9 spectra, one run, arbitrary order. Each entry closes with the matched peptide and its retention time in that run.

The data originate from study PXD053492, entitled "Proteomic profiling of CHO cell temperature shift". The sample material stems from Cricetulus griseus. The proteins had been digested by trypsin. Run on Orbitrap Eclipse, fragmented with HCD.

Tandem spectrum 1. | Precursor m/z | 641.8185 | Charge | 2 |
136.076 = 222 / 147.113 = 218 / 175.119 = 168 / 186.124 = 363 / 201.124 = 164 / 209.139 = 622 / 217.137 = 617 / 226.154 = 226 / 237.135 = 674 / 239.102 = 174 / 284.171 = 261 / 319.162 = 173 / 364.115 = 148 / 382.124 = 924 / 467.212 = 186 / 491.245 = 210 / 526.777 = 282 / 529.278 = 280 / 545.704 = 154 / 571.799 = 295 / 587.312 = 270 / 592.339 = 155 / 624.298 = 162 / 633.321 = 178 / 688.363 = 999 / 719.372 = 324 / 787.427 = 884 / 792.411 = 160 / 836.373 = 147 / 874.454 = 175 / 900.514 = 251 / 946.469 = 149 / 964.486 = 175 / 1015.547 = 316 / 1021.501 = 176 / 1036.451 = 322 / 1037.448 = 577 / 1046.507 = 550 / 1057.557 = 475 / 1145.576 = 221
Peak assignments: y3 (319.162), y5 (491.245), y9 (874.454), y11 (1046.507), y12 (1145.576), b2 (237.135), b8 (792.411), b10 (964.486), b11 (1021.501), b10-H2O (946.469), a2 (209.139), p-NH3++ (633.321)
Candidates, best first:
* HVGDLGNVTAGKD, 99%
Eluted at 37.8 min

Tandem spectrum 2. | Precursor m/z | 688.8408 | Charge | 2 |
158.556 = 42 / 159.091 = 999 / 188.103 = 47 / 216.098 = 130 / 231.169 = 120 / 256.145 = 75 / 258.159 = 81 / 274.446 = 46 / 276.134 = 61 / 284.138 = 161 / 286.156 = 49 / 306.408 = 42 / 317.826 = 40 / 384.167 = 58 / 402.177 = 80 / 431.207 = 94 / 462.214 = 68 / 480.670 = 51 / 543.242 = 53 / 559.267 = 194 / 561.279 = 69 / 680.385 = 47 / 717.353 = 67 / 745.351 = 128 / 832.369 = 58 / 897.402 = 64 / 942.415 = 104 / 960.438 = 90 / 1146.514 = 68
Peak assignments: y2 (231.169), b2 (216.098), b3 (402.177), b6 (832.369), b7 (960.438), b8 (1146.514), b3-H2O (384.167), b7-H2O (942.415), a2 (188.103), WP-CO internal (256.145), WV-CO internal (258.159), FQ internal (276.134), WP internal (284.138), WV internal (286.156), PWF internal (431.207), WFQ internal (462.214), PWFQ internal (559.267), FQWV internal (561.279), Imm-W (159.091)
Candidates, best first:
* NTWPWFQWVL, 99%
Eluted at 145.7 min

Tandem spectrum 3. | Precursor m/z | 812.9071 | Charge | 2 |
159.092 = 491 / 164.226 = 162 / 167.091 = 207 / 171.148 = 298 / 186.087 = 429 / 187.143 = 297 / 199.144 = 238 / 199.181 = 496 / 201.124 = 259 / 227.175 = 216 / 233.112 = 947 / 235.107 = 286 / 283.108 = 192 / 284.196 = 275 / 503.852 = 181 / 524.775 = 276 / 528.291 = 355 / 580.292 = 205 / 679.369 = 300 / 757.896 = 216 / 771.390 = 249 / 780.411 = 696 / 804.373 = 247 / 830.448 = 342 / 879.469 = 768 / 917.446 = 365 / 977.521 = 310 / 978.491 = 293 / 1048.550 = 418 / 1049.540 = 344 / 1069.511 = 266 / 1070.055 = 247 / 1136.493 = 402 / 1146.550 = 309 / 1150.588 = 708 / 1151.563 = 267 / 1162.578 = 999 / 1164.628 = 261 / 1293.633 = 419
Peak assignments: y2 (233.112), b2 (227.175), b3 (284.196), b8 (830.448), b9 (977.521), b10 (1048.550), b11 (1162.578), b12 (1293.633), a2 (199.181)
Candidates, best first:
* IIGINGDFFANMVVD, 99%
Eluted at 138.5 min

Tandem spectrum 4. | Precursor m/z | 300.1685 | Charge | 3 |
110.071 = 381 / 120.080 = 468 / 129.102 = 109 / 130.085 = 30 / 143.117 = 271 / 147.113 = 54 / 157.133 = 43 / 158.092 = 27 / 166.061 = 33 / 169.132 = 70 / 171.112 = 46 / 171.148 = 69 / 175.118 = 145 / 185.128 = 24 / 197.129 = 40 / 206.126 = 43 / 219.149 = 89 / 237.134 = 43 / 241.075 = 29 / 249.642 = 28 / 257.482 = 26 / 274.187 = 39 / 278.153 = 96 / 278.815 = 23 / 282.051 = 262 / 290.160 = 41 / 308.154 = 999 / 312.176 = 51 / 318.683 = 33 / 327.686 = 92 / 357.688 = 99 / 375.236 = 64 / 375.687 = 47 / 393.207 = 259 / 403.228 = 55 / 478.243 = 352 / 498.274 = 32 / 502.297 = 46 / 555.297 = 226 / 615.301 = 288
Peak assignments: y1 (175.118), y2 (274.187), y3 (375.236), y4 (478.243), y5 (615.301), y5++ (308.154), y6++ (357.688), y7++ (393.207), b2 (185.128), y1-NH3 (158.092), a2 (157.133), AV-CO internal (143.117), AV internal (171.112), VH internal (237.134), HC internal (241.075), Imm-H (110.071)
Candidates, best first:
* IAVHCTVR, 99%
Eluted at 30.2 min

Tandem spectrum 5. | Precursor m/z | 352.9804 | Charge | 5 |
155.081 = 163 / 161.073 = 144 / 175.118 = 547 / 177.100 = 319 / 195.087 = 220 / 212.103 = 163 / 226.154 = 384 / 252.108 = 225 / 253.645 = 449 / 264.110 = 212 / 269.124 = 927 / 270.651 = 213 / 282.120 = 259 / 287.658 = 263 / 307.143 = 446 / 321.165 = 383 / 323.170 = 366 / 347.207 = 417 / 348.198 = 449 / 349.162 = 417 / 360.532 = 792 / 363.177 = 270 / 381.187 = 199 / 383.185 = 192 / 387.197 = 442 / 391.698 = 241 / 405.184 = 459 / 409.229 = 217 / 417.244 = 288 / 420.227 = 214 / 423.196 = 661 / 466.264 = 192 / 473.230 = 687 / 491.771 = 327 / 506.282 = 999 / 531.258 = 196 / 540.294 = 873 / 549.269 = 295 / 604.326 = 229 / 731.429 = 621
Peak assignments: y1 (175.118), y3 (409.229), y4 (506.282), y4++ (253.645), y6 (731.429), y9++ (491.771), y10++ (540.294), y10+++ (360.532), y12++ (604.326), b2 (155.081), b3 (212.103), b4 (269.124), b6 (423.196), b6-H2O (405.184), GH internal (195.087), PK internal (226.154), GGH internal (252.108), PGGH internal (349.162)
Candidates, best first:
* PGGGPGMGAPGGHPKPPHR, 99%
Eluted at 23.8 min

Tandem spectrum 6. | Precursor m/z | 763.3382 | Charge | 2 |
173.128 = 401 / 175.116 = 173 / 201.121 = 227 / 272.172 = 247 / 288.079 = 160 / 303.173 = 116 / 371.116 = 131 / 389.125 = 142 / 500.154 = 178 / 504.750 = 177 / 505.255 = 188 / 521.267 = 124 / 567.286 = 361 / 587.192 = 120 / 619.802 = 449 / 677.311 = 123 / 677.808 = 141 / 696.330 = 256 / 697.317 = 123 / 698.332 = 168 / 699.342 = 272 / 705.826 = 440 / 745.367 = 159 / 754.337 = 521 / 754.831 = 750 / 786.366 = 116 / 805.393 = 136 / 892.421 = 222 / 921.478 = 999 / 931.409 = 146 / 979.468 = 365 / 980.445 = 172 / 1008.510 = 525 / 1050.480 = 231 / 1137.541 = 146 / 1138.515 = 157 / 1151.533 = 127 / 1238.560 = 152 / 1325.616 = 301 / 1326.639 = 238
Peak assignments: y1 (175.116), y3 (303.173), y5 (567.286), y6 (696.330), y8 (921.478), y9 (1008.510), y9++ (504.750), y10 (1137.541), y11++ (619.802), y12++ (677.311), y13++ (705.826), b3 (288.079), b4 (389.125), y13-NH3++ (697.317), b4-H2O (371.116), b5-H2O (500.154), b6-H2O (587.192), p-H2O++ (754.337), p-NH3++ (754.831), y9++ isotope (505.255), y12++ isotope (677.808)
Candidates, best first:
* N[Deamidated]GDTESPKEYTAGR, 99%
Eluted at 34.0 min

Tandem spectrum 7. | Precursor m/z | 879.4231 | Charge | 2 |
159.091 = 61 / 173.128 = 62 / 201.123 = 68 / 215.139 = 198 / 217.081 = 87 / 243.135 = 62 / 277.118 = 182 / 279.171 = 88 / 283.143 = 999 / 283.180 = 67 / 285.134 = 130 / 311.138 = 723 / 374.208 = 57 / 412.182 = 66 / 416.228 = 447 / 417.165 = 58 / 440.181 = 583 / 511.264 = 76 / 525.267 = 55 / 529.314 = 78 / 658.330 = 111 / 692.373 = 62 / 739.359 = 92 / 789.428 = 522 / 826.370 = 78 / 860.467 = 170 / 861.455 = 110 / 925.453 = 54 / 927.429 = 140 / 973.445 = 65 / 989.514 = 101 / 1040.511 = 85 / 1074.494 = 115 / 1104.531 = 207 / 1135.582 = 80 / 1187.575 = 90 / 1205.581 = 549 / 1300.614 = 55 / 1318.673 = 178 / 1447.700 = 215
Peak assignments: y2 (279.171), y3 (416.228), y4 (529.314), y5 (692.373), y6 (789.428), y7 (860.467), y8 (989.514), y9 (1104.531), y10 (1205.581), y11 (1318.673), y12 (1447.700), b2 (311.138), b3 (440.181), y10-H2O (1187.575), a2 (283.143), a3 (412.182), IT internal (215.139), TD internal (217.081), EI internal (243.135), FE internal (277.118), HF internal (285.134), PYI internal (374.208), PYIH internal (511.264), PYIHF internal (658.330)
Candidates, best first:
* YFEITDEAPYIHFL, 99%
Eluted at 132.8 min

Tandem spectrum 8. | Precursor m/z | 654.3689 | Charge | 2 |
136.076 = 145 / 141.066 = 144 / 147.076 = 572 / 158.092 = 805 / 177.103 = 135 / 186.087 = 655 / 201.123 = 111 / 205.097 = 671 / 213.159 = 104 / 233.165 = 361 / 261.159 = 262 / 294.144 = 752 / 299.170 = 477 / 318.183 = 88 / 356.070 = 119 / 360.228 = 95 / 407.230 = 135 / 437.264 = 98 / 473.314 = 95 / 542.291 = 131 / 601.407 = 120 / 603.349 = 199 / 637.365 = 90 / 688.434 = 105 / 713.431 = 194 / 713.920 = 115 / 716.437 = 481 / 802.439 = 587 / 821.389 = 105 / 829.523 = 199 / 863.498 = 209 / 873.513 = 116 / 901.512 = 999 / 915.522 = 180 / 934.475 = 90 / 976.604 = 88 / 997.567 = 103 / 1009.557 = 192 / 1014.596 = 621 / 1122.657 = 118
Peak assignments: y2 (147.076), y3 (294.144), y4 (407.230), y10 (1122.657), b2 (186.087), b3 (299.170), b5 (542.291), b7 (802.439), b8 (901.512), b9 (1014.596), b6-H2O (637.365), b9-NH3 (997.567), a2 (158.092), a8 (873.513), FG-CO internal (177.103), FG internal (205.097), VL internal (213.159), LF-CO internal (233.165), LF internal (261.159), LFG internal (318.183), LFV internal (360.228), LFVL internal (473.314)
Candidates, best first:
* NAIDKLFVLFGA, 99%
Eluted at 135.1 min

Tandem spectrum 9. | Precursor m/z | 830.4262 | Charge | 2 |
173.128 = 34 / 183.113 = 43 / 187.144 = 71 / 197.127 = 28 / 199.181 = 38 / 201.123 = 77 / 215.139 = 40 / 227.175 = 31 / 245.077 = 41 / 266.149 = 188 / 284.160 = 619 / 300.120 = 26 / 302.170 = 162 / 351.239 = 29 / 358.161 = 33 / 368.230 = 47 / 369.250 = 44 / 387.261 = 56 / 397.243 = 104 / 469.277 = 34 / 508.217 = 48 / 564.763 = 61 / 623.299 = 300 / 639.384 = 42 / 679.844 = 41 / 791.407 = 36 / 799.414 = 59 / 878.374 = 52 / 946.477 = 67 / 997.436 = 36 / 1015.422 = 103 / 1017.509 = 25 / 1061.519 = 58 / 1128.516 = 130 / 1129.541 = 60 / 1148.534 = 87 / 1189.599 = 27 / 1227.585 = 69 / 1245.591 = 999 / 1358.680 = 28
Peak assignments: y3 (368.230), y4 (469.277), y6 (639.384), y7 (799.414), y8 (946.477), y9 (1061.519), y10 (1148.534), y11 (1245.591), y11++ (623.299), y12 (1358.680), y12++ (679.844), b2 (201.123), b3 (302.170), y11-H2O (1227.585), b2-H2O (183.113), b3-H2O (284.160), b4-H2O (397.243), a2 (173.128), TL-CO internal (187.144), TL-H2O internal (197.127), TL internal (215.139), PSD internal (300.120)
Candidates, best first:
* LSTLPSDFC[Carbamidomethyl]GLTHLV, 99%
Eluted at 115.9 min